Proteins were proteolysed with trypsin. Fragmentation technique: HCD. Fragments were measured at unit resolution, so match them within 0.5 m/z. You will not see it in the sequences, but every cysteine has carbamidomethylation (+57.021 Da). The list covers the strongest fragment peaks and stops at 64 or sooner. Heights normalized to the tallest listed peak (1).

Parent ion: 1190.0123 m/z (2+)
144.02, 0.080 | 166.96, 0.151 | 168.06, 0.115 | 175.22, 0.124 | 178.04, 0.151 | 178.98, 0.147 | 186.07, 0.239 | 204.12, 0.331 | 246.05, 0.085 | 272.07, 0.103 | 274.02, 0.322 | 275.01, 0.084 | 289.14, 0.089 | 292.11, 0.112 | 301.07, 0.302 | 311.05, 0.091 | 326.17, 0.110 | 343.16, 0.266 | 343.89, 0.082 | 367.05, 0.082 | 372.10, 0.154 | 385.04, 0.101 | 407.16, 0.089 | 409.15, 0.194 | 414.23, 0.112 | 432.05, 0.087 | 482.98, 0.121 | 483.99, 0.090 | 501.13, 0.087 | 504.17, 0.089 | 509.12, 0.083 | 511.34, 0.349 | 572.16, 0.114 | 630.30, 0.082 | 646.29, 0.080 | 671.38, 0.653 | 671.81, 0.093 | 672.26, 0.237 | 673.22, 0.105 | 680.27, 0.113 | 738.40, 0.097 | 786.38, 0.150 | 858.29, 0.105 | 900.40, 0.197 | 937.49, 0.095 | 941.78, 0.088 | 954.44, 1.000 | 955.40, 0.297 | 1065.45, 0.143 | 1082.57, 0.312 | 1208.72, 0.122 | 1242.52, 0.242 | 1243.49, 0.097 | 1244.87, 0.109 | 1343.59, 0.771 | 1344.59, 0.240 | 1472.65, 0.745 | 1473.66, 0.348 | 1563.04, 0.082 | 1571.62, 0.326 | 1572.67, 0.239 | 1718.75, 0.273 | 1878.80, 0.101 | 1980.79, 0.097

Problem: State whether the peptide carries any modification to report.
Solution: No, nothing to report.

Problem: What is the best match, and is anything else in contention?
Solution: DGQVTCFVETCQPADCPAPAR
Match probability: 99%

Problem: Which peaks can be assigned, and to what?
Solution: 954.44 (y9) | 1343.59 (y12) | 1472.65 (y13) | 671.38 (y6) | 511.34 (y5) | 1473.66 (y13 M+1) | 1571.62 (y14) | 1082.57 (y10) | 301.07 (b3) | 955.40 (y9 M+1) | 1718.75 (y15) | 343.16 (y3) | 1242.52 (y11) | 1344.59 (y12 M+1) | 1572.67 (y14 M+1) | 372.10 (a4) | 786.38 (y7) | 1065.45 (y10-NH3) | 175.22 (y1) | 414.23 (y4) | 326.17 (y3-NH3) | 1878.80 (y16) | 1243.49 (y11 M+1) | 937.49 (y9-NH3) | 501.13 (b5) | 246.05 (y2)

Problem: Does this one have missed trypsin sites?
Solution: Zero missed sites.

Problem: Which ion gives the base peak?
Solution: The peak at m/z 954.44 comes from y9, that is, the last 9 residues (PADCPAPAR), charge 1+.

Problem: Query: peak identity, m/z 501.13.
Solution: m/z: 501.13 | Ion: b5 | Description: the first 5 residues (DGQVT), charge 1+